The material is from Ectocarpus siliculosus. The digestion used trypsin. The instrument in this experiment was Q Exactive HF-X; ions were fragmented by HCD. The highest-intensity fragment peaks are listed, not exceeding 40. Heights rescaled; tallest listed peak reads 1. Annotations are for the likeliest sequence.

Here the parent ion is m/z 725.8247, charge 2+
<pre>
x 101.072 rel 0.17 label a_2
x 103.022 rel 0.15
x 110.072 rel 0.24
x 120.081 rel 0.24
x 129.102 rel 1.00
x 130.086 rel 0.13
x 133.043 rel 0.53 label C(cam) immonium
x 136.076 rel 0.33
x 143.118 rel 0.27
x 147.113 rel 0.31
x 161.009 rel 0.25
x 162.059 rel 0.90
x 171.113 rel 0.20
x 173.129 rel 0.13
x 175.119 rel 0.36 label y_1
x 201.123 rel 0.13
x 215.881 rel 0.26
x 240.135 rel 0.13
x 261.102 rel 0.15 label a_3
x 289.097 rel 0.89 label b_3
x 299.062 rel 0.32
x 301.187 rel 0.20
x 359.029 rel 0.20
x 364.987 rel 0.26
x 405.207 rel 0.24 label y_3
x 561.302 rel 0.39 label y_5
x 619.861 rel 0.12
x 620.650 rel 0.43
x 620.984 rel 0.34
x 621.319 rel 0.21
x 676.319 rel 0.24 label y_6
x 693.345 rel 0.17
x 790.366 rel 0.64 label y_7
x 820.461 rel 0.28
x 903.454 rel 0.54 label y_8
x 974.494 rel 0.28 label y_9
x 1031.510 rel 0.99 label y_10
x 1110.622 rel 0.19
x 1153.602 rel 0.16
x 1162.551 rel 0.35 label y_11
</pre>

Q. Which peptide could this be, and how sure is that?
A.
1. AGC[Carbamidomethyl]MGALNDGVTER | 99%

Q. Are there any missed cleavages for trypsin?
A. None.

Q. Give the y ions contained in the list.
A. y1, y3, y5, y6, y7, y8, y9, y10 and y11.

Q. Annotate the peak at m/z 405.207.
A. The signal at m/z 405.207 is annotated y_3: the last 3 residues (TER), charge 1+.